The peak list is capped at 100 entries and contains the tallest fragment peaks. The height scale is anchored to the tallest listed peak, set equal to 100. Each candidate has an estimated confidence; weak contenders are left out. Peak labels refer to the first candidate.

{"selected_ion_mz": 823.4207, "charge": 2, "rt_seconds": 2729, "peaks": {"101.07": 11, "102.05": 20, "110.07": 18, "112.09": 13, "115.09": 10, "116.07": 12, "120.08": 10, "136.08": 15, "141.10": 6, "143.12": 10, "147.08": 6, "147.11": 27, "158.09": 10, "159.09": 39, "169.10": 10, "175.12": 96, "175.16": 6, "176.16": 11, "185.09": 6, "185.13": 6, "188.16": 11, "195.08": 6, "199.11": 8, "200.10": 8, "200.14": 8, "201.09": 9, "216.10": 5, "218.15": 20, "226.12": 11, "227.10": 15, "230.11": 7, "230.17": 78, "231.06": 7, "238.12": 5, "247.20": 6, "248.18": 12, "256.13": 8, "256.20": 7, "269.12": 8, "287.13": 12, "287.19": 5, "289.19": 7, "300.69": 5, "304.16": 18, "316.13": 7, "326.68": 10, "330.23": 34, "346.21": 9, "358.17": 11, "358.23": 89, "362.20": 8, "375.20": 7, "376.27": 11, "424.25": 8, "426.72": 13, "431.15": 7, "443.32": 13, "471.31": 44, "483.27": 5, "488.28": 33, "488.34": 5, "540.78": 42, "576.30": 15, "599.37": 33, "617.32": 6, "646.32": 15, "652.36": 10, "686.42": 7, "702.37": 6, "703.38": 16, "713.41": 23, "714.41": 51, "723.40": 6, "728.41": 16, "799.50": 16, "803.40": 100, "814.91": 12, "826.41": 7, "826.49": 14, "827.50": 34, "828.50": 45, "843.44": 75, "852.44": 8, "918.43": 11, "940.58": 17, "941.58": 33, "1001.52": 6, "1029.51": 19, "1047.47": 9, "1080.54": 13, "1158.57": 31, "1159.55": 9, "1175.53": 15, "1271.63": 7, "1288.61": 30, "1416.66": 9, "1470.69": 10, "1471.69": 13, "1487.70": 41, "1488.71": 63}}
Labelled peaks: y1 +R at 175.12 | y2 +E at 304.16 | y3 +A at 375.20 | y4 +L at 488.28 | y5 +E at 617.32 | y6 +W at 803.40 | y7 +D at 918.43 | y8 +E at 1047.47 | y9 +Q at 1175.53 | y10 +I at 1288.61 | b1 +[+229.1629]-Q at 358.23 | b2 +I at 471.31 | b3 +Q at 599.37 | b4 +E at 728.41 | b5 +D at 843.44 | b6 +W at 1029.51 | b7 +E at 1158.57 | b8 +L at 1271.63 | y1-NH3 at 158.09 | y2-NH3 at 287.13 | y3-NH3 at 358.17 | b5-NH3 at 826.41 | a1 at 330.23 | a2 at 443.32 | a6 at 1001.52 | p-NH3 2+ at 814.91 | internal-LA at 185.13 | internal-AE at 201.09 | internal-WE at 316.13 | internal-EDW at 431.15 | imm Q at 101.07 | imm E at 102.05 | imm R-NH3 at 112.09 | imm W at 159.09 | whole tag at 230.17
Top hit: [+229.1629]-QIQEDWELAER (99%)
Error: -2.5 ppm | Bond coverage: 10 of 10 | Protein match: Rab5 GDP/GTP exchange factor (RABGEF1, Q9UJ41) | Protein positions: 50-60 | Order taken from the database: none

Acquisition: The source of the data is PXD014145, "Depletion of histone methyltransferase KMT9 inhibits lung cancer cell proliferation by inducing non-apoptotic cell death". Sampled organism(s): Homo sapiens. Sample conditions: strain: A549; material: cells; time: 3 days after transfection; medium: DMEM with 10% fetal calf serum; mixed conditions: siControl and siKMT9alpha knock-down, 4 replicates each. Peptides were produced with trypsin as the protease. The measurements used Q Exactive as the mass spectrometer and HCD for fragmentation.